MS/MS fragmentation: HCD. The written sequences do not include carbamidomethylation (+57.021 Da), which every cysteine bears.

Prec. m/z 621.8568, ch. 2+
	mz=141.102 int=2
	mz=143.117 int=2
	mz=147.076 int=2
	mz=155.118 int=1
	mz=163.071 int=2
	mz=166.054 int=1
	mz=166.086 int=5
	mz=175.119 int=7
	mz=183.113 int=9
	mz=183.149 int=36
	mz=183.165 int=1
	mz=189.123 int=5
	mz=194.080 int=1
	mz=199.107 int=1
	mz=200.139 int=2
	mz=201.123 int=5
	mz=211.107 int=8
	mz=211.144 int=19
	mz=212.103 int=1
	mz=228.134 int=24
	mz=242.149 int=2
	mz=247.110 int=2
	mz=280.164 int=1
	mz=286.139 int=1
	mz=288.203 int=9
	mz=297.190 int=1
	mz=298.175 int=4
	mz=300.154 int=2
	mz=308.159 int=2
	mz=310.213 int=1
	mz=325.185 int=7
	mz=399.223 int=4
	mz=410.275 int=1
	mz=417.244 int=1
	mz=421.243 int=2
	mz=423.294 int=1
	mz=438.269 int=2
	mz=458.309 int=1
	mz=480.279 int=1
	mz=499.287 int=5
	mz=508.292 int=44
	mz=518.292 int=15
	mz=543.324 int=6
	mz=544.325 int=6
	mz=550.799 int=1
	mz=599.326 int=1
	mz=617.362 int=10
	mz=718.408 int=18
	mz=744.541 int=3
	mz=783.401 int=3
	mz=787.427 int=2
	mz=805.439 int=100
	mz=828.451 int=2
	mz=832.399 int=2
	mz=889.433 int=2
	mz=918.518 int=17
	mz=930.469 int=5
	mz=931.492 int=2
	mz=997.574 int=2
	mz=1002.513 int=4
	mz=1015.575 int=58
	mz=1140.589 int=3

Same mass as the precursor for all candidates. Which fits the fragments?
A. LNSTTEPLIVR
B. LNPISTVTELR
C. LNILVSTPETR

Answer: B (LNPISTVTELR).

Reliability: 0.99
Identified fragments:
ion	m/z
y1	175.119
y2	288.203
y3	417.244
y4	518.292
y5	617.362
y6	718.408
y7	805.439
y8	918.518
y9	1015.575
y9++	508.292
b2	228.134
b3	325.185
b4	438.269
y7-H2O	787.427
y9-H2O	997.574
y9-H2O++	499.287
b2-NH3	211.107
b3-NH3	308.159
b4-NH3	421.243
a2	200.139
a3	297.190
a4	410.275
internal IS-H2O	183.113
internal PI-CO	183.149
internal IS	201.123
internal PI	211.144
internal NP	212.103
internal PIS-H2O	280.164
internal PIS	298.175
internal PIST	399.223